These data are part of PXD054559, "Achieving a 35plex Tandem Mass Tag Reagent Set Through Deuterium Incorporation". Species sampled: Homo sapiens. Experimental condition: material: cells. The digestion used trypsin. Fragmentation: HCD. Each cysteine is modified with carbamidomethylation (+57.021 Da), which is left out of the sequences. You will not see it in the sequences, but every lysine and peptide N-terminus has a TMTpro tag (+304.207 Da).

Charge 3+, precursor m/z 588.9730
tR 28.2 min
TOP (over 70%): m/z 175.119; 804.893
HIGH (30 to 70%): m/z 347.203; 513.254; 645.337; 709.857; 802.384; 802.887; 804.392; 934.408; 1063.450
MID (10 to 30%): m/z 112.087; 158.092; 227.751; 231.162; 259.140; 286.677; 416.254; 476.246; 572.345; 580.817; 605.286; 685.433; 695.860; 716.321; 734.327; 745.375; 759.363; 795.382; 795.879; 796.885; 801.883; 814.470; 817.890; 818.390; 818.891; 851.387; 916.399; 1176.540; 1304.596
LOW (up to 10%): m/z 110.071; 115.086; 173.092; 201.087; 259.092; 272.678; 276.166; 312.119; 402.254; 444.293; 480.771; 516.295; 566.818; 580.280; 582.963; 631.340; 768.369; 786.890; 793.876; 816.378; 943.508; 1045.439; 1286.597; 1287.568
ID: RQLEEAEEEATR (99%)
Mods: only the fixed ones | Calculated mass: 1763.8974 Da | Precursor mass error: -0.2 ppm | From protein: Myosin-10 (MYH10, P35580) | Taxon: Homo sapiens | Measured neutral mass: 1763.897 Da | Order taken from the database: none
Marked peaks: 112.09 -> R-NH3 immonium | 158.09 -> y(1)-NH3 | 173.09 -> int AT | 175.12 -> y(1) | 201.09 -> int EA | 231.16 -> b(1) 2+ | 259.09 -> int EE | 259.14 -> y(2)-NH3 | 276.17 -> y(2) | 286.68 -> b(2)-NH3 2+ | 347.20 -> y(3) | 416.25 -> b(4) 2+ | 476.25 -> y(4) | 480.77 -> b(5) 2+ | 516.30 -> b(6) 2+ | 572.35 -> b(2)-NH3 | 580.82 -> b(7) 2+ | 582.96 -> precursor-H2O 3+ | 605.29 -> y(5) | 645.34 -> b(8) 2+ | 685.43 -> b(3)-NH3 | 709.86 -> b(9) 2+ | 716.32 -> y(6)-H2O | 734.33 -> y(6) | 745.38 -> b(10) 2+ | 786.89 -> b(11)-H2O 2+ | 814.47 -> b(4)-NH3 | 916.40 -> y(8)-H2O | 934.41 -> y(8) | 943.51 -> b(5)-NH3 | 1045.44 -> y(9)-H2O | 1063.45 -> y(9) | 1176.54 -> y(10) | 1286.60 -> y(11)-H2O | 1287.57 -> y(11)-NH3 | 1304.60 -> y(11)